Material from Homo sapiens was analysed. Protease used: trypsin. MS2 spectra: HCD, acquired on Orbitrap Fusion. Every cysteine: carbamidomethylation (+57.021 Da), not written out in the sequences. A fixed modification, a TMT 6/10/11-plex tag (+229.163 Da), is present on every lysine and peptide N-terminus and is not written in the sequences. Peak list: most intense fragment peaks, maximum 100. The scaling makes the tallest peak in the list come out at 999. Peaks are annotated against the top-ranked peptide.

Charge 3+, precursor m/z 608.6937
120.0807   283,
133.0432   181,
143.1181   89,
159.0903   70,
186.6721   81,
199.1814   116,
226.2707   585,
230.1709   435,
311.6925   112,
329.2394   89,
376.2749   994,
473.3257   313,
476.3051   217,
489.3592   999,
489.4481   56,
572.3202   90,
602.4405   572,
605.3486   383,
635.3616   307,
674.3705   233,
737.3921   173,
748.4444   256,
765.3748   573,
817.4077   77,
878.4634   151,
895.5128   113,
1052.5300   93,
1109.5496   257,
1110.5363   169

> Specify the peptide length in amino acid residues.
It has 12 residues.

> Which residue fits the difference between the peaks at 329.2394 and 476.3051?
Between the peaks lies a gap of 147.0657, matching phenylalanine (F), for which the residue mass is 147.0684.

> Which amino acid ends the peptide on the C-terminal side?
Residue: lysine (K).

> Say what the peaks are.
376.2749,y1 +K
489.3592,y2 +L
602.4405,y3 +I
329.2394,b1 +V
476.3051,b2 +F
605.3486,b3 +E
765.3748,b4 +C
878.4634,b5 +I
1052.5300,b7 +SS
1109.5496,b8 +G
120.0807,F immonium
133.0432,C(cam) immonium
230.1709,whole tag

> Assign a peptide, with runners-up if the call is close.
{"VFECISSGIILK": "99%"}